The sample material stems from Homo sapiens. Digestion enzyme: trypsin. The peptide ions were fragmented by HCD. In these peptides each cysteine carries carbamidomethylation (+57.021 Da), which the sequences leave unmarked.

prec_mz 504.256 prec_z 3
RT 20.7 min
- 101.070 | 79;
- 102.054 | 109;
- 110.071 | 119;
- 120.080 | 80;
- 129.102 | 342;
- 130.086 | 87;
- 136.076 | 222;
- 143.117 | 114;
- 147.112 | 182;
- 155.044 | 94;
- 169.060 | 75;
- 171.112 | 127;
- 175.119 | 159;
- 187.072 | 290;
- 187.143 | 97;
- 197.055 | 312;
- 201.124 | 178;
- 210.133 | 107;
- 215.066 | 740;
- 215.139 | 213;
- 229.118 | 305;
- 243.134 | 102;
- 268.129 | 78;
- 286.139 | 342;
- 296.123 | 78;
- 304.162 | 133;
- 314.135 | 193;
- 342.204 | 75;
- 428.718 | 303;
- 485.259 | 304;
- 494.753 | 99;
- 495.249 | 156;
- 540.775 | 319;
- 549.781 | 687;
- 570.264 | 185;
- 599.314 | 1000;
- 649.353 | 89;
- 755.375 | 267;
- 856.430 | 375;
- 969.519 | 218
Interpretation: [+42.0106]-DGVVEITGKHEER
Estimated confidence: near certain, 99%
Formula: C63H103N19O24; Calculated mass: 1509.7423 Da; Intensity explained: 79%; Taxon: Homo sapiens; Observed mass: 1509.746 Da; Order not shown by the fragments: D1-G2, G8-K9, H10-E11
Explained peaks: Imm-E = 102.054; Imm-H = 110.071; y1 = 175.119; a2 = 187.072; int. IT-CO = 187.143; b2-H2O = 197.055; int. VE-CO = 201.124; b2 = 215.066; int. IT = 215.139; int. VE = 229.118; int. EI = 243.134; a3 = 286.139; b3-H2O = 296.123; y2 = 304.162; b3 = 314.135; int. VEI = 342.204; y7^2+ = 428.718; y8^2+ = 485.259; y9-H2O^2+ = 540.775; y9^2+ = 549.781; y4 = 570.264; y10^2+ = 599.314; y6 = 755.375; y7 = 856.430; y8 = 969.519